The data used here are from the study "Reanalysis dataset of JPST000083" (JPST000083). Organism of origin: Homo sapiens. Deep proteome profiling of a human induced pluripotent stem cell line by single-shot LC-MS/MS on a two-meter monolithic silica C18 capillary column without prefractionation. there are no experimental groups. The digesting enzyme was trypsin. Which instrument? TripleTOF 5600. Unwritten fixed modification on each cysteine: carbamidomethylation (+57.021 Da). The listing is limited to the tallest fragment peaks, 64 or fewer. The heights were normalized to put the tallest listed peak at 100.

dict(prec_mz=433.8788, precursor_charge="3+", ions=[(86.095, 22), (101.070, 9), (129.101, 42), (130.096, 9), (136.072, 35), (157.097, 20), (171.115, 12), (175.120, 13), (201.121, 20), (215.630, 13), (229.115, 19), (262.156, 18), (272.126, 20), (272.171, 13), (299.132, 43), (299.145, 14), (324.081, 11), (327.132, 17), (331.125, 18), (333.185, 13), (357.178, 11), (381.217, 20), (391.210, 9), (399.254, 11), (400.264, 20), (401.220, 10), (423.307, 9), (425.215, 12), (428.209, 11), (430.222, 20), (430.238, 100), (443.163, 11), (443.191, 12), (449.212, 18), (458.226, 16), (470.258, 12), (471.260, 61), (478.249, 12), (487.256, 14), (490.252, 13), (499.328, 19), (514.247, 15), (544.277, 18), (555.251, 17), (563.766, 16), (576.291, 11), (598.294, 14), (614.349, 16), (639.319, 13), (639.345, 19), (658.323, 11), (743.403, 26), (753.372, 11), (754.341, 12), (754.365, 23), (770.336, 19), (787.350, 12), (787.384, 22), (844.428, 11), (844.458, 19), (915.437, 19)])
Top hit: GVDLQENNPASR (confidence 0.99)
Modified residues: none; Chemical formula: C52H86N18O21; Monoisotopic mass: 1298.6215 Da; Precursor error: -5.3 ppm; Species: Homo sapiens; Measured neutral mass: 1298.615 Da
Explained peaks: 86.095 [immonium L/I], 101.070 [immonium Q], 129.101 [a2], 157.097 [b2], 175.120 [y1], 272.126 [b3], 333.185 [y3], 357.178 [internal DLQ], 428.209 [precursor-NH3^3], 430.238 [y4], 449.212 [y8-H2O^2], 458.226 [y8^2], 544.277 [y5], 563.766 [y10-NH3^2], 658.323 [y6], 770.336 [y7-NH3], 787.384 [y7], 915.437 [y8]